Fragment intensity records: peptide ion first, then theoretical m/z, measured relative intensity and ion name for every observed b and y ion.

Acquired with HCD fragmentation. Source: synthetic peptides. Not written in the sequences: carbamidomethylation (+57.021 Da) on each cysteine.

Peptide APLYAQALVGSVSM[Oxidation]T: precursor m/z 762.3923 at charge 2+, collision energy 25
• [120.066,0.03] [y1]
• [169.097,0.07] [b2]
• [267.101,0.54] [y2]
• [282.181,0.10] [b3]
• [354.133,1.00] [y3]
• [445.245,0.16] [b4]
• [453.201,0.13] [y4]
• [516.282,0.14] [b5]
• [540.233,0.07] [y5]
• [597.255,0.50] [y6]
• [644.340,0.28] [b6]
• [696.323,0.32] [y7]
• [715.377,0.31] [b7]
• [809.407,0.09] [y8]
• [828.461,0.55] [b8]
• [880.444,0.06] [y9]
• [927.530,0.87] [b9]
• [984.551,0.21] [b10]
• [1008.503,0.03] [y10]
• [1071.583,0.17] [b11]
• [1079.540,0.04] [y11]
• [1170.652,0.13] [b12]
• [1257.684,0.09] [b13]

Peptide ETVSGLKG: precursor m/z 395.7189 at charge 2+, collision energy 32
• [204.134,0.71] [y2]
• [231.098,0.06] [b2]
• [280.674,0.02] [y6++]
• [317.218,0.09] [y3]
• [374.240,0.31] [y4]
• [461.272,1.00] [y5]
• [560.340,0.24] [y6]
• [661.388,0.04] [y7]

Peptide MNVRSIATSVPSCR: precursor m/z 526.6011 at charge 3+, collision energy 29
• [175.119,0.03] [y1]
• [246.091,0.02] [b2]
• [260.121,0.24] [y4++]
• [335.150,0.01] [y2]
• [386.710,0.02] [b7++]
• [422.182,0.06] [y3]
• [437.234,0.01] [b8++]
• [519.234,1.00] [y4]
• [588.292,0.02] [b5]
• [618.303,0.05] [y5]
• [666.856,0.01] [y12++]
• [701.376,0.05] [b6]
• [705.335,0.07] [y6]
• [723.878,0.03] [y13++]
• [772.413,0.08] [b7]
• [806.383,0.03] [y7]
• [873.461,0.03] [b8]
• [960.493,0.14] [b9]
• [1059.562,0.04] [b10]

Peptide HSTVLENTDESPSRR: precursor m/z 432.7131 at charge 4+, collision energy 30
• [175.119,0.40] [y1]
• [225.098,0.30] [b2]
• [258.156,0.05] [y4++]
• [301.672,0.32] [y5++]
• [326.146,0.18] [b3]
• [331.220,0.03] [y2]
• [366.193,0.80] [y6++]
• [423.707,0.49] [y7++]
• [425.214,0.96] [b4]
• [474.231,0.45] [y8++]
• [531.252,1.00] [y9++]
• [538.298,0.46] [b5]
• [595.773,0.62] [y10++]
• [602.337,0.04] [y5]
• [652.315,0.06] [y11++]
• [667.341,0.16] [b6]

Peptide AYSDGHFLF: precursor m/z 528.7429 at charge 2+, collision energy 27
• [166.086,0.33] [y1]
• [235.108,0.43] [b2]
• [279.170,0.06] [y2]
• [322.140,0.05] [b3]
• [389.661,0.02] [b7++]
• [411.693,0.02] [y7++]
• [446.203,0.01] [b8++]
• [493.224,0.09] [y8++]
• [563.298,0.03] [y4]
• [620.319,0.08] [y5]
• [631.247,0.03] [b6]
• [735.346,0.12] [y6]
• [778.315,0.10] [b7]
• [822.378,1.00] [y7]
• [891.400,0.17] [b8]
• [985.441,0.06] [y8]

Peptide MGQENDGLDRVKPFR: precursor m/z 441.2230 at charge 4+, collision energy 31
• [175.119,0.17] [y1]
• [189.069,0.10] [b2]
• [210.124,0.13] [y3++]
• [268.173,0.03] [y6+++]
• [317.128,0.10] [b3]
• [322.187,0.06] [y2]
• [344.210,0.02] [y8+++]
• [363.217,0.15] [y9+++]
• [401.560,0.06] [y10+++]
• [401.756,0.28] [y6++]
• [419.240,0.60] [y3]
• [439.574,0.04] [y11+++]
• [446.170,0.06] [b4]
• [459.269,0.30] [y7++]
• [482.588,0.03] [y12+++]
• [515.811,0.22] [y8++]
• [525.274,0.02] [y13+++]
• [544.322,1.00] [y9++]
• [547.335,0.05] [y4]
• [560.213,0.02] [b5]
• [601.836,0.43] [y10++]
• [646.404,0.03] [y5]
• [658.857,0.49] [y11++]
• [723.378,0.80] [y12++]